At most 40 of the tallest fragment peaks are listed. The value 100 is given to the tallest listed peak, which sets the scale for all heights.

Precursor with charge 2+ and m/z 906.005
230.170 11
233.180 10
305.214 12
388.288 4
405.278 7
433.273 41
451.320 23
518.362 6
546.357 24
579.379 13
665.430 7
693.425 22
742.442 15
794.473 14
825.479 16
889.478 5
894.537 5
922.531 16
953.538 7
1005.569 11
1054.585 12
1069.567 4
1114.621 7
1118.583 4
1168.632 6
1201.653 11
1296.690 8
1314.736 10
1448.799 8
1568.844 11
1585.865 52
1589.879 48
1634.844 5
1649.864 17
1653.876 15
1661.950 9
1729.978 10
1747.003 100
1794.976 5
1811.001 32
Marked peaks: 451.320 = y1 +K(tmtpro), 579.379 = y2 +Q, 742.442 = y3 +Y, 889.478 = y4 +M(ox), 1118.583 = y6 +TQ, 433.273 = b1 +(tmtpro)-Q, 546.357 = b2 +L, 693.425 = b3 +F, 794.473 = b4 +T, 922.531 = b5 +Q, 1069.567 = b6 +M(ox), 825.479 = y4-64, 953.538 = y5-64, 1054.585 = y6-64, 1201.653 = y7-64, 1314.736 = y8-64, 1005.569 = b6-64, 1168.632 = b7-64, 1296.690 = b8-64, 405.278 = a1, 518.362 = a2, 665.430 = a3, 894.537 = a5, 1811.001 = prec, 305.214 = cleaved tag
Likeliest peptide: (tmtpro)-QLFTQM(ox)YQK(tmtpro) (very high)
Elemental formula: C70[13C]14H133N15[15N]4O22S; Monoisotopic mass: 1809.9944 Da; Matched intensity: 52%; Bonds covered: 8 of 8; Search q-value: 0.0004; Precursor neutral mass: 1809.995 Da; Residues the ladder does not order: none

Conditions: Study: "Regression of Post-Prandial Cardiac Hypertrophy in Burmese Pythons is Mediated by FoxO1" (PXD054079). Sample from Python bivittatus. The sample: material: heart ventricle tissue; mixed: pooled feeding timepoints (TMT multiplex). Enzyme used for proteolysis: trypsin. Instrument of acquisition: Q Exactive HF-X. The software merged each recognised isotope cluster into one peak at charge 1.